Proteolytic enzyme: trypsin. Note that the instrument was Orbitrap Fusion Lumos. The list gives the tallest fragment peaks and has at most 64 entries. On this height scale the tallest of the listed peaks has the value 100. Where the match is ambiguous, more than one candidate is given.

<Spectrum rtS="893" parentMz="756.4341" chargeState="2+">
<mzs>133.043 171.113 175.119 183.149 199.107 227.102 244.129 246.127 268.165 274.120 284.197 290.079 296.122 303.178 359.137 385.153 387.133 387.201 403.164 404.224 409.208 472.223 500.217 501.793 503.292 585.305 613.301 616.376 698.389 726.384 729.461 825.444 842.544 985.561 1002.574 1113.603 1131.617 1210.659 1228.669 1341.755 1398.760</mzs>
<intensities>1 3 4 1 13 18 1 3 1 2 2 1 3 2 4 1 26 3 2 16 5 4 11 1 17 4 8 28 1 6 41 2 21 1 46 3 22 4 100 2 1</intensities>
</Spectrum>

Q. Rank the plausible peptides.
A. LGIPEC(+57.02)ILLVTQR
Estimated confidence: high

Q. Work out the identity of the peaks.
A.
133.043  C(cam) immonium
171.113  b(2)
175.119  y(1)
199.107  PE-CO internal
227.102  PE internal
246.127  C(+57.02)I-CO internal
268.165  GIP internal
274.120  C(+57.02)I internal
284.197  b(3)
290.079  EC(+57.02) internal
303.178  y(2)
385.153  EC(+57.02)I-H2O internal
387.133  PEC(+57.02) internal
387.201  y(3)-NH3
403.164  EC(+57.02)I internal
404.224  y(3)
500.217  IPEC(+57.02) internal
501.793  y(8)^2+
503.292  y(4)
613.301  PEC(+57.02)IL internal
616.376  y(5)
726.384  PEC(+57.02)ILL internal
729.461  y(6)
842.544  y(7)
1002.574  y(8)
1113.603  y(9)-H2O
1131.617  y(9)
1210.659  y(10)-H2O
1228.669  y(10)
1341.755  y(11)

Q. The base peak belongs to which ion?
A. Ion y(10) is the peak at m/z 1228.669: the last 10 residues (PECILLVTQR), charge 1+.

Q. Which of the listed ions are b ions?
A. b2 and b3.

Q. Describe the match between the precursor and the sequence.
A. With a calculated m/z of 756.4343, the error comes to -0.3 ppm.

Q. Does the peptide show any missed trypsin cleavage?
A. No missed cleavages.